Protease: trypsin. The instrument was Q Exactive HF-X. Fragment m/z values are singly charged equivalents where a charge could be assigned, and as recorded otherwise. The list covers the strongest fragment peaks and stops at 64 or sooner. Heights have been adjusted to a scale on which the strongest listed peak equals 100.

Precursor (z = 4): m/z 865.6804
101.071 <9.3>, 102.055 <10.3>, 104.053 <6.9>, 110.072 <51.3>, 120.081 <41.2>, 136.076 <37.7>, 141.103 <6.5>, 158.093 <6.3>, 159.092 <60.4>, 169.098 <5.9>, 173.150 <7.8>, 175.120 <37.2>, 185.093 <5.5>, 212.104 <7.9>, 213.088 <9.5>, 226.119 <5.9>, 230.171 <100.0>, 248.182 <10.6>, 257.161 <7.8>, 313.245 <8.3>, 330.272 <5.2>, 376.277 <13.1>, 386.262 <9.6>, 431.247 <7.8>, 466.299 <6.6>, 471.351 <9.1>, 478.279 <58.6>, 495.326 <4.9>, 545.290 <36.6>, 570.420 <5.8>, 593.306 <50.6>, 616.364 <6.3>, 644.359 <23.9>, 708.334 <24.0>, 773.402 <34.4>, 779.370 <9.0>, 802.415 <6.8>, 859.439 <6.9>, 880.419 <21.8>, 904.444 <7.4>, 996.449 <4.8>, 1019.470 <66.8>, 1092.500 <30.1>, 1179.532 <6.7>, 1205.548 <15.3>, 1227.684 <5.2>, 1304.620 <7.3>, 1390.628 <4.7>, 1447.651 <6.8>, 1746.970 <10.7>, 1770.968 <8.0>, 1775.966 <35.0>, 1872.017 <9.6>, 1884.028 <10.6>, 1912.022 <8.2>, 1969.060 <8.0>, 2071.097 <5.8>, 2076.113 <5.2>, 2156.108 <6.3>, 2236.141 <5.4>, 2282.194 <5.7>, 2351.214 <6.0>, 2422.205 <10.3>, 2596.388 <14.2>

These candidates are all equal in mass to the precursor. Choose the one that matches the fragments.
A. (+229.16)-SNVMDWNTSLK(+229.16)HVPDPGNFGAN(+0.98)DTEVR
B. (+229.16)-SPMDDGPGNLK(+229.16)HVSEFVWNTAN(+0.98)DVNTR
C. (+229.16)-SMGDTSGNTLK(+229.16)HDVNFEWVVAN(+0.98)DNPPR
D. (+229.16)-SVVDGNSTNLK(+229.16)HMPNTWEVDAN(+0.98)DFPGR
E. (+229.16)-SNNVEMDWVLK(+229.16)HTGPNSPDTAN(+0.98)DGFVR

Result: E, (+229.16)-SNNVEMDWVLK(+229.16)HTGPNSPDTAN(+0.98)DGFVR.

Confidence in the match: 0.99
Ions assigned: 230.171 -> cleaved tag, 1019.470 -> b7, 159.092 -> imm W, 478.279 -> y4, 110.072 -> imm H, 593.306 -> y5, 120.081 -> imm F, 175.120 -> y1, 545.290 -> b3, 773.402 -> b5, 1092.500 -> y10, 708.334 -> y6, 644.359 -> b4, 880.419 -> y8, 1205.548 -> b8, 1884.028 -> a12, 102.055 -> imm E, 213.088 -> internal-PD, 471.351 -> internal-LK(+229.16), 779.370 -> y7, 1912.022 -> b12, 212.104 -> internal-PN, 257.161 -> y2-NH3, 431.247 -> b2, 904.444 -> b6, 1304.620 -> b9, 104.053 -> imm M, 1447.651 -> y14, 1179.532 -> y11, 616.364 -> a4, 158.093 -> y1-NH3, 2156.108 -> y18, 2351.214 -> b17-NH3, 570.420 -> internal-VLK(+229.16), 185.093 -> internal-SP, 495.326 -> internal-K(+229.16)H, 1390.628 -> y13